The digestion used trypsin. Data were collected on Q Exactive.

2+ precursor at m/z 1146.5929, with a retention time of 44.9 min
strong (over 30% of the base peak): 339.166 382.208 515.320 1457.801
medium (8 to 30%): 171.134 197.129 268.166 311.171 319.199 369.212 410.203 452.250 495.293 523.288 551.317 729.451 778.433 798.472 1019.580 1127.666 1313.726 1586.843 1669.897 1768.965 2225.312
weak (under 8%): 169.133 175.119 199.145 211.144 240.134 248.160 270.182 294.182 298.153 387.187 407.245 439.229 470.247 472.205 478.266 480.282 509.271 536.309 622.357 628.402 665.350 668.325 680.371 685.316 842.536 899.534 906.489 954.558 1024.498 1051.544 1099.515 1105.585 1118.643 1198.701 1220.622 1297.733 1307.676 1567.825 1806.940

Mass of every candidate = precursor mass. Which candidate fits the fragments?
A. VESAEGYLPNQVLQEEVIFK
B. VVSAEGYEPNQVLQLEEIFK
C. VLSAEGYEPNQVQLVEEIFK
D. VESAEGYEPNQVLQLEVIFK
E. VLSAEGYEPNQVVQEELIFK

B
The number of matched b and y ions is 2 for A, 11 for B, 3 for C, 2 for D and 3 for E.

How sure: 99%
Marked peaks:
199.15: b_2
268.17: b_3-18
294.18: y_2
536.31: y_4
665.35: y_5
778.43: y_6
906.49: y_7
1019.58: y_8
1118.64: y_9
1457.80: y_12
1586.84: y_13
1806.94: y_15